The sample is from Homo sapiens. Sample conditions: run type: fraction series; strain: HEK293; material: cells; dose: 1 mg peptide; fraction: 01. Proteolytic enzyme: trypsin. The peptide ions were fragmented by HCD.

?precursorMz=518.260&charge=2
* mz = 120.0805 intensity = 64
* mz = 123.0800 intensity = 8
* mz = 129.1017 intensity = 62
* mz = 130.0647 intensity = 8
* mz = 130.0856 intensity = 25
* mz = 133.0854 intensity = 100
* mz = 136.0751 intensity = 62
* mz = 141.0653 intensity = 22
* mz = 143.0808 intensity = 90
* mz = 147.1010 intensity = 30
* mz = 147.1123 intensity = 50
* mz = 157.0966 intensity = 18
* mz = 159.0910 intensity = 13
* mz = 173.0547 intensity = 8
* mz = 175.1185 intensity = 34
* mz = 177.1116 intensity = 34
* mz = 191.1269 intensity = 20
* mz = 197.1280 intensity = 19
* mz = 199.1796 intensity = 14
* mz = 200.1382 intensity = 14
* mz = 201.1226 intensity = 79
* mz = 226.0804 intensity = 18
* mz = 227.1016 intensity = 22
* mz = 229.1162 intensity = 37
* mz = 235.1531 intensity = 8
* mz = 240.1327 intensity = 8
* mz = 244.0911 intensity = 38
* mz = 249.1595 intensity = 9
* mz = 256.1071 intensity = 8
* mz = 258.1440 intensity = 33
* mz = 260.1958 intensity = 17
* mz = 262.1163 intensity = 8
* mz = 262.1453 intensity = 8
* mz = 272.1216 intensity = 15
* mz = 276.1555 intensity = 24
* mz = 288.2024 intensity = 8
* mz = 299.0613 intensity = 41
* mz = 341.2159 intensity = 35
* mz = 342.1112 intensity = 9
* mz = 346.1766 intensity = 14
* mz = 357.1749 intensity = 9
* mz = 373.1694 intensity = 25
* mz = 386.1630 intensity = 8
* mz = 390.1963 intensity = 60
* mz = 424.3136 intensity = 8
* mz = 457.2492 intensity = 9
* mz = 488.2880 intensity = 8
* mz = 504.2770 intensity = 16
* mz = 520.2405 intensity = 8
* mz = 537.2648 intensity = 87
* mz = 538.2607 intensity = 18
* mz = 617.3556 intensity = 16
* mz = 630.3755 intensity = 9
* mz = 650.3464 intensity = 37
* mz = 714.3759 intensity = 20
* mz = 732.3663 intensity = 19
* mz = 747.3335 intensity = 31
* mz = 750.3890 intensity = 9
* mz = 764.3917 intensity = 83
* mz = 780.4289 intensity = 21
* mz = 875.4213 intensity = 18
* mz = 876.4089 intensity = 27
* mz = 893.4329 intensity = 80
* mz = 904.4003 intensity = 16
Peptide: [Carbamyl]-VENLFNEK
Certainty: 0.90
Close rivals: none
Modifications: carbamylation on the N-terminus; Molecular formula: C45H70N12O16; Calculated monoisotopic mass: 1034.5033 Da; Intensity explained: 49%; Protein: General transcription factor II-I (GTF2I, P78347); Position in protein: 737-744; Taxon: Homo sapiens; Precursor neutral mass: 1034.505 Da
Peak assignments:
147.11,y1
276.16,y2
390.20,y3
537.26,y4
650.35,y5
764.39,y6
893.43,y7
143.08,b1
272.12,b2
386.16,b3
129.10,y1-H2O
130.09,y1-NH3
258.14,y2-H2O
373.17,y3-NH3
520.24,y4-NH3
875.42,y7-H2O
876.41,y7-NH3
226.08,internal EN-H2O
244.09,internal EN
262.12,internal FN
357.17,internal ENL
120.08,Imm-F